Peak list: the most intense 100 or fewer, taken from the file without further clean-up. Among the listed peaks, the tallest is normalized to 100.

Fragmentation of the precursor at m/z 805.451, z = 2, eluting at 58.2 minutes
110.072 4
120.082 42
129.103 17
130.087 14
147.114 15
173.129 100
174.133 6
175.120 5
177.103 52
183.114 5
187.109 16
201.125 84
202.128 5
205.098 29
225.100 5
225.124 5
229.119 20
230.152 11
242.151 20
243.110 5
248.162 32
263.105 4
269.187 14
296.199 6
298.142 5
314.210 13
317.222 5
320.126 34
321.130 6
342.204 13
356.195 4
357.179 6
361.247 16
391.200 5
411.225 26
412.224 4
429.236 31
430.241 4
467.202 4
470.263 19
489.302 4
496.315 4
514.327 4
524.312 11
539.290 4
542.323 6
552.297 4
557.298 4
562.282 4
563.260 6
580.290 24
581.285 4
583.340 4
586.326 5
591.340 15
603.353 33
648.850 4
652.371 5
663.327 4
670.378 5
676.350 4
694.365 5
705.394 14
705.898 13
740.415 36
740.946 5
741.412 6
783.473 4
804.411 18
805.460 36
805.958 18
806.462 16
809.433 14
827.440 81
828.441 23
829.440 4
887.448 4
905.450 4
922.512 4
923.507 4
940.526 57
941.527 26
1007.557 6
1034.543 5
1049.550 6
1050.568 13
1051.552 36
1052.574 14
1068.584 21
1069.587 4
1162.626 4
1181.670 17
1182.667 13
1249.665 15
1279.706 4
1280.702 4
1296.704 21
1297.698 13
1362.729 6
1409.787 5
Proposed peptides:
  SILDLQLSHNQLTK 99%
Modifications: none
Elemental formula: C70H120N20O23
Cleavages seen: 12 of 13
Protein: Keratocan (KERA, O60938)
Species: Homo sapiens
Identified fragments:
| m/z | ion |
|---|---|
| 110.07 | Imm-H |
| 129.10 | y_1-H2O |
| 130.09 | y_1-NH3 |
| 147.11 | y_1 |
| 173.13 | a_2 |
| 174.13 | a_2 isotope |
| 183.11 | b_2-H2O |
| 201.13 | b_2 |
| 202.13 | b_2 isotope |
| 225.10 | internal-SH |
| 229.12 | internal-LD |
| 230.15 | y_2-H2O |
| 242.15 | internal-LQ |
| 243.11 | internal-NQ |
| 248.16 | y_2 |
| 296.20 | b_3-H2O |
| 314.21 | b_3 |
| 342.20 | internal-ILD |
| 356.20 | internal-NQL |
| 357.18 | internal-DLQ |
| 361.25 | y_3 |
| 411.23 | b_4-H2O |
| 429.24 | b_4 |
| 430.24 | b_4 isotope |
| 467.20 | internal-SHNQ |
| 470.26 | internal-LDLQ |
| 489.30 | y_4 |
| 514.33 | a_5 |
| 524.31 | b_5-H2O |
| 542.32 | b_5 |
| 552.30 | b_10-H2O 2+ |
| 586.33 | y_5-NH3 |
| 591.34 | y_10 2+ |
| 603.35 | y_5 |
| 648.85 | y_11 2+ |
| 652.37 | b_6-H2O |
| 670.38 | b_6 |
| 705.39 | y_12 2+ |
| 705.90 | y_12 2+ isotope |
| 740.42 | y_6 |
| 741.41 | y_6 isotope |
| 783.47 | b_7 |
| 809.43 | y_7-H2O |
| 827.44 | y_7 |
| 828.44 | y_7 isotope |
| 829.44 | y_7 2nd isotope |
| 922.51 | y_8-H2O |
| 923.51 | y_8-NH3 |
| 940.53 | y_8 |
| 941.53 | y_8 isotope |
| 1007.56 | b_9 |
| 1050.57 | y_9-H2O |
| 1051.55 | y_9-NH3 |
| 1068.58 | y_9 |
| 1069.59 | y_9 isotope |
| 1181.67 | y_10 |
| 1182.67 | y_10 isotope |
| 1249.67 | b_11 |
| 1296.70 | y_11 |
| 1297.70 | y_11 isotope |
| 1362.73 | b_12 |
| 1409.79 | y_12 |

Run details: The analysed material came from Homo sapiens. Method used for fragmentation: HCD.